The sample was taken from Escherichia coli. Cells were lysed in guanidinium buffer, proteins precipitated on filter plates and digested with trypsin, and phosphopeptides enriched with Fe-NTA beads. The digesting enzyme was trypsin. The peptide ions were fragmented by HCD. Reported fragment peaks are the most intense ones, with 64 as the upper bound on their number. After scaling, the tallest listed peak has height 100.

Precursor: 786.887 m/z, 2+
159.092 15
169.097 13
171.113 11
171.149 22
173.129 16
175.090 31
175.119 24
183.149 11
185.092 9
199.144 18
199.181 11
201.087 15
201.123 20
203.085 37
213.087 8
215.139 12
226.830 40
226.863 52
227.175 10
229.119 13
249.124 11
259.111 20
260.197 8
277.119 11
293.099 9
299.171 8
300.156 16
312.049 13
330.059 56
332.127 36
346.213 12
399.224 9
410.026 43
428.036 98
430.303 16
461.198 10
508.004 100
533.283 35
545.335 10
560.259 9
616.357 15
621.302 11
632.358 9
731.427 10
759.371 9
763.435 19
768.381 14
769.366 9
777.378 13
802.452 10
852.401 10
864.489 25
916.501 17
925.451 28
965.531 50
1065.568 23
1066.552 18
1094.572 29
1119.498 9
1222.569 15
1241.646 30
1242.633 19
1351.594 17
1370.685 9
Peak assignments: 260.197: y_2; 430.303: y_4; 545.335: y_5; 763.435: y_7; 864.489: y_8; 965.531: y_9; 1094.572: y_10; 1241.646: y_11; 1370.685: y_12; 203.085: b_2; 332.127: b_3; 175.090: a_2; 300.156: internal ADL; 399.224: internal DLGL
Proposed peptides:
#1 MAEFETTFADLGLK (99%)
Explained intensity: 24%
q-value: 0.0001
From protein: ATP-dependent RNA helicase DeaD (deaD, Q8XA87)
Location: 1-14